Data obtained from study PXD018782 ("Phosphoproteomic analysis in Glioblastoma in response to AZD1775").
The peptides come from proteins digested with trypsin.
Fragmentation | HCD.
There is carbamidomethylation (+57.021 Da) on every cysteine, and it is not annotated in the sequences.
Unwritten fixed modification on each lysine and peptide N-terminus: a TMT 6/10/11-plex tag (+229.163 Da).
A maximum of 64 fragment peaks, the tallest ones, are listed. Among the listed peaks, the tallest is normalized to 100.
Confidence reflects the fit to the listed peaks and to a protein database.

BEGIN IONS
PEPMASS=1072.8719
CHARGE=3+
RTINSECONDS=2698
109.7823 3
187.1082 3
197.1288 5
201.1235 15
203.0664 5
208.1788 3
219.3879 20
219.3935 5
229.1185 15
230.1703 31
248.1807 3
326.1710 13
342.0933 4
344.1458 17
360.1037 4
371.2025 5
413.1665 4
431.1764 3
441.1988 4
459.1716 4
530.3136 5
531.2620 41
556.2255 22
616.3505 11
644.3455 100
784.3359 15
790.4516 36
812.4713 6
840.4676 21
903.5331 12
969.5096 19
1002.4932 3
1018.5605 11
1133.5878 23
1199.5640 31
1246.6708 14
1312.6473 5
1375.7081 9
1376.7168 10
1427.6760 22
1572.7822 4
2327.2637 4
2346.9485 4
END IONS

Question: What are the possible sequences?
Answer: DGELPVEDDIDLSDVELDDLGKDEL (prob. 99%)

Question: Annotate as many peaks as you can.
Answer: int. PV 197.13, int. LS 201.12, int. SD 203.07, int. VE 229.12, cleaved tag 230.17, int. PVE 326.17, int. EDD-H2O 342.09, int. VED 344.15, int. EDD 360.10, int. DLSD 431.18, int. PVED 441.20, int. VEDD 459.17, int. GKD 530.31, b3 531.26, int. PVEDD 556.23, a4 616.35, b4 644.35, y5 790.45, a6 812.47, b6 840.47, y6 903.53, b7 969.51, y7 1018.56, y8 1133.59, b9 1199.56, y9 1246.67, b10 1312.65, y10 1375.71, y10 M+1 1376.72, b11 1427.68, y12-NH3 1572.78

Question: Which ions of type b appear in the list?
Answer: b3, b4, b6, b7, b9, b10 and b11.

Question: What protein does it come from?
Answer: Protein disulfide-isomerase A6 (PDIA6, Q15084), residues 416 to 440.